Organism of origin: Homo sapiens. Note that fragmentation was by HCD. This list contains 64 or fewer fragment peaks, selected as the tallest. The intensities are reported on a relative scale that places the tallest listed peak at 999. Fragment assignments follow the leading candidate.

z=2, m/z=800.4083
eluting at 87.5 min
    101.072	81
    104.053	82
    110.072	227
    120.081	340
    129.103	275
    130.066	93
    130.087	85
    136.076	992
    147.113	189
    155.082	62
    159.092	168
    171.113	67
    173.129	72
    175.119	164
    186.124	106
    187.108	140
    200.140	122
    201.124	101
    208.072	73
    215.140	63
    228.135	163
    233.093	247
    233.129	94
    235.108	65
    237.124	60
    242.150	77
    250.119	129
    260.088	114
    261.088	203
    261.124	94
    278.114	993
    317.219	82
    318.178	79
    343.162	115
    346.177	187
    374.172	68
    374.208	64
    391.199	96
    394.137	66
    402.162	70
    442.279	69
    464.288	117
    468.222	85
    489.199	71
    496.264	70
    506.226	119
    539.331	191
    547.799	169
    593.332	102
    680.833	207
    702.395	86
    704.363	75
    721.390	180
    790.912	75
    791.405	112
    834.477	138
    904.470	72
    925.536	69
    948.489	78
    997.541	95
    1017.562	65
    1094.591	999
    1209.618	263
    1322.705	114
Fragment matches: 101.072 immonium Q, 120.081 immonium F, 129.103 y1-H2O, 130.087 y1-NH3, 136.076 immonium Y, 147.113 y1, 171.113 internal-GI, 200.140 internal-NL-CO, 228.135 internal-NL, 233.129 internal-PY-CO, 242.150 internal-IQ, 250.119 a2, 261.088 b2-NH3, 261.124 internal-PY, 278.114 b2, 317.219 y3, 343.162 internal-NLD, 374.172 b3-NH3, 374.208 internal-PYI, 391.199 b3, 464.288 y4, 489.199 b4-NH3, 506.226 b4, 547.799 y9++, 593.332 y5, 704.363 y6-NH3, 721.390 y6, 791.405 prec-H2O++, 834.477 y7, 997.541 y8, 1094.591 y9, 1209.618 y10, 1322.705 y11
Call: YNLDPYIQEFGIK
Confidence: confident, 99%
Modifications: none | Elemental formula: C76H110N16O22 | Calculated mass: 1598.7981 Da | Backbone bonds with an ion: 10 of 12 | Protein: Protein argonaute-1 (AGO1, Q9UL18) | Protein positions: 386-398 | Observed mass: 1598.802 Da